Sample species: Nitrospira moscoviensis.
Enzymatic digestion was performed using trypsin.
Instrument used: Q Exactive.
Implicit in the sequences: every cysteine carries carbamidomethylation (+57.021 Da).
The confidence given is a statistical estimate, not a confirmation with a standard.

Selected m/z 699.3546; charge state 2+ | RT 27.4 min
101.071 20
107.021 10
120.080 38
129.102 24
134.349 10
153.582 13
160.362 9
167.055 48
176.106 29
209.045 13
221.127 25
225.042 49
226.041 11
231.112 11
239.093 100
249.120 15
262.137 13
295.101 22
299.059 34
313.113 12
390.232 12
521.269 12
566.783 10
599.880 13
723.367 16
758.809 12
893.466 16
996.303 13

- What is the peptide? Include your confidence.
  FTQQGLTTMKDK
How sure: confident

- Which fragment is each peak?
  262.137 [y2], 390.232 [y3], 521.269 [y4], 723.367 [y6], 893.466 [y8], 249.120 [b2], 129.102 [y1-H2O], 566.783 [y10-NH3++], 231.112 [b2-H2O], 221.127 [a2], 101.071 [immonium Q], 120.080 [immonium F]

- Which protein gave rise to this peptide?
  GYD family protein (NITMOv2_0430, A0A0K2G7B1), residues 10 to 21.

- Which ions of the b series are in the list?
  b2.

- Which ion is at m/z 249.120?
  The peak at m/z 249.120 is the ion b2, which here means the first 2 residues (FT), charge 1+.